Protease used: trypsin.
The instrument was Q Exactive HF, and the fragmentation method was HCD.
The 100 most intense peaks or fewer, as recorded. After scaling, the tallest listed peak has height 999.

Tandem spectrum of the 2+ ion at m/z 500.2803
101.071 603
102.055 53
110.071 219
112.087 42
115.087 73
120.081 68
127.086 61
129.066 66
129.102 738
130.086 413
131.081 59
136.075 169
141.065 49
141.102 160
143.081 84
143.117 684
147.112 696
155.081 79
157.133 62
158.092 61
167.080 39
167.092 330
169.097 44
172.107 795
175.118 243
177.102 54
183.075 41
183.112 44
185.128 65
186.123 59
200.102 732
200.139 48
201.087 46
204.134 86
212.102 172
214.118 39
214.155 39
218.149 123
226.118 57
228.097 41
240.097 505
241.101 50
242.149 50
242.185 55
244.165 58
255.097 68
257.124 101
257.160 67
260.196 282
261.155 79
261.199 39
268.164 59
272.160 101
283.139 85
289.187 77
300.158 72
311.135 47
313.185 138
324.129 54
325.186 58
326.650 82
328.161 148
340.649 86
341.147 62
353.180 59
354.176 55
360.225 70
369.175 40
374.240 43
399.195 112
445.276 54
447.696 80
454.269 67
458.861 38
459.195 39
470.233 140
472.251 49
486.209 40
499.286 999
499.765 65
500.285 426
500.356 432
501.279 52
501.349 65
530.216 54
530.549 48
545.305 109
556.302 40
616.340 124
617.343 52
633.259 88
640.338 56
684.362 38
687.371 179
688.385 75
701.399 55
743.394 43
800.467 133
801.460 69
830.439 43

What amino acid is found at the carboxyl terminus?
K, that is, lysine.

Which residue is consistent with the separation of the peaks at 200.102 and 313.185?
The peaks are 113.083 apart, matching leucine or isoleucine (L/I) with residue mass 113.084.

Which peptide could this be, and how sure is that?
[+57.0215]-AALAAGGAAAAK
Probability correct: 85%
Could also be: none

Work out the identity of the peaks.
a2 = 172.107; y1-H2O = 129.102; b2 = 200.102; y1 = 147.112; a1 = 101.071; precursor++ = 500.285; y1-NH3 = 130.086; y9 = 687.371; b3 = 313.185; y10 = 800.467; y8 = 616.340; y2 = 218.149; y7 = 545.305; AAGG internal = 257.124; y3-NH3 = 272.160; y3 = 289.187; y8-NH3++ = 300.158; y4 = 360.225; b1 = 129.066; b8 = 640.338; y8 M+1 = 617.343; y2-H2O = 200.139; AAA internal = 214.118

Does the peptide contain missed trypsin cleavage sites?
No, none.

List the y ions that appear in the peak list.
y1, y2, y3, y4, y7, y8, y9 and y10.

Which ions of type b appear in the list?
b1, b2, b3 and b8.

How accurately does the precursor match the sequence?
Since the calculated m/z is 500.2827, the error works out to -4.8 ppm.